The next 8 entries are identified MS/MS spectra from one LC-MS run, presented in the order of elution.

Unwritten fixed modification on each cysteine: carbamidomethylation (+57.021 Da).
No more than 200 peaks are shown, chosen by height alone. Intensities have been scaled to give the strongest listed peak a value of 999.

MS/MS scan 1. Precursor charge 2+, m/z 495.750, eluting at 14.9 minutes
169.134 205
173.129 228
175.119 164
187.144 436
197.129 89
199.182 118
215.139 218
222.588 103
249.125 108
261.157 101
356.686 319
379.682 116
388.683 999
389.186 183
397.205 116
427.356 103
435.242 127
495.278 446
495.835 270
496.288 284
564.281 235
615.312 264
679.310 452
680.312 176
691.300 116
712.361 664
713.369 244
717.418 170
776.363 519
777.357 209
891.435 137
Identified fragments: y1+ +R at 175.119, y3+ +M(+15.99)L at 435.242, y4+ +E at 564.281, y5+ +D at 679.310, y6+ +P at 776.363, y6++ at 388.683, b2+ +LT at 215.139, y5-CH4SO+ at 615.312, y6-CH4SO+ at 712.361, y6-CH4SO++ at 356.686, y6-H2O++ at 379.682, b2-H2O+ at 197.129, a2+ at 187.144, y6++ iso1 at 389.186, y5+ iso1 at 680.312, y6-CH4SO+ iso1 at 713.369
Candidate peptides:
  LTPDEM(+15.99)LR (prob. 0.99)
Calculated mass: 989.4852 Da; Observed mass: 989.485 Da; Order not shown by the fragments: L1-T2, M6-L7

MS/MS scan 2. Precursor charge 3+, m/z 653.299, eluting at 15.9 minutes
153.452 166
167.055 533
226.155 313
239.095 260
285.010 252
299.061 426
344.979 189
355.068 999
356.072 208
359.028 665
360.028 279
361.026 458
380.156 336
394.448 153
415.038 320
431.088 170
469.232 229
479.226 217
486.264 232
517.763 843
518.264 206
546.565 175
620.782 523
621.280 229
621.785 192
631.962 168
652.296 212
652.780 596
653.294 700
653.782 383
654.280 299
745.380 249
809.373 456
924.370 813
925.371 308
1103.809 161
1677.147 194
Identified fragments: y7+ at 809.373, y8++ +K at 469.232, y9++ +P at 517.763, b3+ +(+42.01)-AEH at 380.156, b4+ +V at 479.226, b8+ at 924.370, y4-H2O+ at 518.264, p-CH4SO+++ at 631.962, b8+ iso1 at 925.371
Candidate peptides:
  (+42.01)-AEHVENSDPKGESLM(+15.99)EK (prob. 0.90)
Calculated mass: 1956.8735 Da; Observed mass: 1956.875 Da; Order not shown by the fragments: A1-H3, E5-D8, G11-K17

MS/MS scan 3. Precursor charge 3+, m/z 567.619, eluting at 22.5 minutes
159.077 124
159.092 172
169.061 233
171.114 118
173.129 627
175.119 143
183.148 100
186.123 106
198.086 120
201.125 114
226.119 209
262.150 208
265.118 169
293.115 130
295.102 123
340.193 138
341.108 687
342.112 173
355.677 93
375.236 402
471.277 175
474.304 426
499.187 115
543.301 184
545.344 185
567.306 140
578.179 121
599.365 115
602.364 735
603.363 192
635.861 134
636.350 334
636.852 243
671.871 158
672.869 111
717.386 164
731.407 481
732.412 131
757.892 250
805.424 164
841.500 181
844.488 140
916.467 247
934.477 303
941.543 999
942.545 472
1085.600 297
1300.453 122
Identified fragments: y1+ +R at 175.119, y2+ +S at 262.150, y3+ +L at 375.236, y4+ +V at 474.304, y5+ +A at 545.344, y6+ +G at 602.364, y7+ +E at 731.407, y8+ +L at 844.488, y9+ +P at 941.543, y9++ at 471.277, y12++ +SDK at 636.350, y13++ +A at 671.871, y15++ +GD at 757.892, b2-H2O+ at 169.061, b4-H2O+ at 341.108, a2+ at 159.077, int. AV at 171.114, int. LS-CO at 173.129, int. LS at 201.125, b4-H2O+ iso1 at 342.112, y6+ iso1 at 603.363, y12++ iso1 at 636.852, y7+ iso1 at 732.412, y9+ iso1 at 942.545
Candidate peptides:
  EGGDASDKPLEGAVLSR (prob. 0.99)
Calculated mass: 1699.8377 Da; Observed mass: 1699.835 Da; Order not shown by the fragments: E1-G2, G3-D4, S6-K8

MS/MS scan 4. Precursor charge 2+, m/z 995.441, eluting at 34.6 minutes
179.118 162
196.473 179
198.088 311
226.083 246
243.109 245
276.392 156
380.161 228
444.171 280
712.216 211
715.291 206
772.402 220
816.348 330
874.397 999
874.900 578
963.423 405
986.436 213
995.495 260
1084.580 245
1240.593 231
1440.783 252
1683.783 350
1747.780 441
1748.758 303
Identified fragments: y5+ at 715.291, y6+ +T at 816.348, y7+ +F at 963.423, y15+ at 1747.780, y15++ at 874.397, b2+ +QN at 243.109, y15-CH4SO+ at 1683.783, b2-NH3+ at 226.083, b4-NH3+ at 380.161, p-H2O++ at 986.436, int. PGSSD at 444.171, y15++ iso1 at 874.900
Candidate peptides:
  QNPGSSDLDIFTYEEM(+15.99)K (prob. 0.90)
Calculated mass: 1988.8673 Da; Observed mass: 1988.867 Da; Order not shown by the fragments: Q1-N2, P3-I10, Y13-K17

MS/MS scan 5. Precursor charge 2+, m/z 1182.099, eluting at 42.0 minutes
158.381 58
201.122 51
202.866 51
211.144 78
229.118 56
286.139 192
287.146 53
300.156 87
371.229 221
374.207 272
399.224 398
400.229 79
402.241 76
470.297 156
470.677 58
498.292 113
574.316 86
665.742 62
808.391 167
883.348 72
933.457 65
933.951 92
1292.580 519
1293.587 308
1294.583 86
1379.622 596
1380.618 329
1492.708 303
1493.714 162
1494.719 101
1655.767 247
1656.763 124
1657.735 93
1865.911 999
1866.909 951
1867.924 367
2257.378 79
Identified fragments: y3+ +NIR at 402.241, y7+ at 808.391, y12+ at 1292.580, y13+ +S at 1379.622, y14+ +I at 1492.708, y15+ +Y at 1655.767, y17+ +PI at 1865.911, y17++ at 933.457, b2+ +VE at 229.118, b3+ +G at 286.139, b4+ +L at 399.224, b5+ +V at 498.292, a2+ at 201.122, a4+ at 371.229, a5+ at 470.297, int. PI at 211.144, int. EGL at 300.156, int. PIY at 374.207, b4+ iso1 at 400.229, y17++ iso1 at 933.951, y12+ iso1 at 1293.587, y12+ iso2 at 1294.583, y13+ iso1 at 1380.618, y14+ iso1 at 1493.714, y14+ iso2 at 1494.719, y15+ iso1 at 1656.763, y17+ iso1 at 1866.909, y17+ iso2 at 1867.924
Candidate peptides:
  VEGLVPIYISPQSGDFSGDNIR (prob. 0.90)
Calculated mass: 2362.1805 Da; Observed mass: 2362.183 Da; Order not shown by the fragments: V1-E2, P6-I7, P11-D15, F16-D19, N20-R22

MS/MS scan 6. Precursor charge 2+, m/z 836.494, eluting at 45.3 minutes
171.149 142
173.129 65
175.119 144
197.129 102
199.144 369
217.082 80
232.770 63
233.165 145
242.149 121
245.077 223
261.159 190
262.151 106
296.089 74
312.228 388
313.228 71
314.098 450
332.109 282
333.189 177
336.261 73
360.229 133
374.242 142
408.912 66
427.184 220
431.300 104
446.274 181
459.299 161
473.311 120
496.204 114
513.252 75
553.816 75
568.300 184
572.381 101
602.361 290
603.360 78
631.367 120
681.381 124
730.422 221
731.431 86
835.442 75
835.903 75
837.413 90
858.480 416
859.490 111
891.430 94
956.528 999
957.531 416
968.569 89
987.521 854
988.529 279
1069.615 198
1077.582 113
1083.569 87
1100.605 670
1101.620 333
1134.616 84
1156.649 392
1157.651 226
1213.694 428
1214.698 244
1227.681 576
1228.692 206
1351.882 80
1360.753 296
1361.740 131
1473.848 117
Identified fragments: y1+ +R at 175.119, y2+ +S at 262.151, y3+ +A at 333.189, y4+ +L at 446.274, y6+ +GV at 602.361, y7+ +Q at 730.422, y8+ +Q at 858.480, y9+ +E at 987.521, y10+ +L at 1100.605, y11+ +L at 1213.694, y12+ +F at 1360.753, y13+ +L at 1473.848, b2+ +VV at 199.144, b3+ +L at 312.228, b4+ +F at 459.299, b5+ +L at 572.381, y10-NH3+ at 1083.569, a2+ at 171.149, a4+ at 431.300, int. LF-CO at 233.165, int. LF at 261.159, int. VLF at 360.229, int. LFL at 374.242, int. VLFL at 473.311, b3+ iso1 at 313.228, y6+ iso1 at 603.360, y7+ iso1 at 731.431, y8+ iso1 at 859.490, y9+ iso1 at 988.529, y11+ iso1 at 1214.698
Candidate peptides:
  VVLFLLEQQGVLASR (prob. 0.99)
Calculated mass: 1670.9719 Da; Observed mass: 1670.973 Da; Order not shown by the fragments: G10-V11
Likely co-fragmented peptide: DESIASLPIDELIEK/2 at m/z 836.44, with b2+ at 245.077, b3+ at 332.109, y5+ at 631.367, y8+ at 956.528, y9+ at 1069.615, y10+ at 1156.649, y11+ at 1227.681

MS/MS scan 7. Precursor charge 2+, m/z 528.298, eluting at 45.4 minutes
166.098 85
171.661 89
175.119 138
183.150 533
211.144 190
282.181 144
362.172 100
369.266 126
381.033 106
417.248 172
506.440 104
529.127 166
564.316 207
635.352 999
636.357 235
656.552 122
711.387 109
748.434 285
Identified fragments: y1+ +R at 175.119, y3+ +LE at 417.248, y4+ +F at 564.316, y5+ +A at 635.352, y6+ +I at 748.434, int. PI-CO at 183.150, int. PI at 211.144, int. PIA at 282.181, y5+ iso1 at 636.357
Candidate peptides:
  (-17.03)-QVPIAFLER (prob. 0.99)
Calculated mass: 1054.5811 Da; Observed mass: 1054.581 Da; Order not shown by the fragments: Q1-P3, L7-E8

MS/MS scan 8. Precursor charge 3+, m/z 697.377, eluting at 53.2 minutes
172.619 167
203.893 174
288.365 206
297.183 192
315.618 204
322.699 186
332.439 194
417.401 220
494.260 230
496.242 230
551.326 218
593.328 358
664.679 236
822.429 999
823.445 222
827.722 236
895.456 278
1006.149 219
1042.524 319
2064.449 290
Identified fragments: y4+ at 494.260, y5+ +V at 593.328, y8+ +SAA at 822.429, b9+ at 895.456, b10+ +F at 1042.524, b6-NH3+ at 551.326
Candidate peptides:
  LIGQGVPDDFLISAAVAEFK (prob. 0.90)
Calculated mass: 2089.1096 Da; Observed mass: 2089.109 Da; Order not shown by the fragments: L1-D9, S13-A15, A17-K20

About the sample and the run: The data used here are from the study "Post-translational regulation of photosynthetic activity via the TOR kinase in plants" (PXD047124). The sample under study is from Nicotiana benthamiana. Sample conditions: material: leaf; treatment: biotin labelling; extract: streptavidin enrichment of biotinylated proteins. The protease used was trypsin. Fragmentation: HCD; instrument: Q Exactive.